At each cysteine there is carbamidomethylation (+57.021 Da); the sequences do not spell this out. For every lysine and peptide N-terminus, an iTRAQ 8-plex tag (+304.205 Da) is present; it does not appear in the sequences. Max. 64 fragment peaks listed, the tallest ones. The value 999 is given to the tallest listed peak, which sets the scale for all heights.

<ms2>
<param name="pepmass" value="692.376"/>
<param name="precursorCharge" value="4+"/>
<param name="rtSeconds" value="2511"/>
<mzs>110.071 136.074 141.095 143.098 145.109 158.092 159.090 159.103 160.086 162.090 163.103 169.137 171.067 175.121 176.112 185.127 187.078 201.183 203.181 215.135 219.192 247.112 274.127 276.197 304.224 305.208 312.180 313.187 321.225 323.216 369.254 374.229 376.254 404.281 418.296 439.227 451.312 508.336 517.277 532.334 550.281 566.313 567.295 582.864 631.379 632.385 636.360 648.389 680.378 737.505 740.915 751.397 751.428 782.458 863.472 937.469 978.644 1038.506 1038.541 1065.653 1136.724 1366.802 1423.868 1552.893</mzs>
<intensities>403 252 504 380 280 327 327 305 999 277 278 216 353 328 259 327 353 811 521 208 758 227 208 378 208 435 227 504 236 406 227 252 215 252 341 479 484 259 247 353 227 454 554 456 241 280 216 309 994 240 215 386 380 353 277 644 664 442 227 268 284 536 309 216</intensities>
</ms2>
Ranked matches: {"KLQWMAGGTFTGEALQYTR": "99%"}
Molecular formula: C111[13C]14H196N32[15N]2O34S
Theoretical neutral mass: 2765.4784 Da
Explained intensity: 37%
Protein: Collagen alpha-1(VI) chain (Col6a1, Q04857)
Protein positions: 692-710
Order taken from the database: L2-Q3, T9-F10, G12-E13, Y17-T18
Peak labels:
680.378 → y5
978.644 → b3
937.469 → y8
567.295 → y4
1366.802 → b6
313.187 → ALQ internal
439.227 → y3
582.864 → b4++
1038.506 → y9
305.208 → tag ion
751.397 → y6
782.458 → b9-H2O++
175.121 → y1
158.092 → y1-NH3
159.090 → immonium W
648.389 → b5++
136.074 → immonium Y
737.505 → b1
369.254 → b1++
740.915 → b8++

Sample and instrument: Sample organism: Mus musculus. Sample conditions: material: cultured fibroblast cells; time: 24 h treatment; medium: DMEM with 10% fetal bovine serum; mixed in run: normal NIH-3T3 and Ras-transformed NIH-3T3 cells treated with vehicle (DMSO), geldanamycin, PU-H71 or pochoxime A. Proteins were proteolysed with trypsin. The instrument in this experiment was TripleTOF 5600.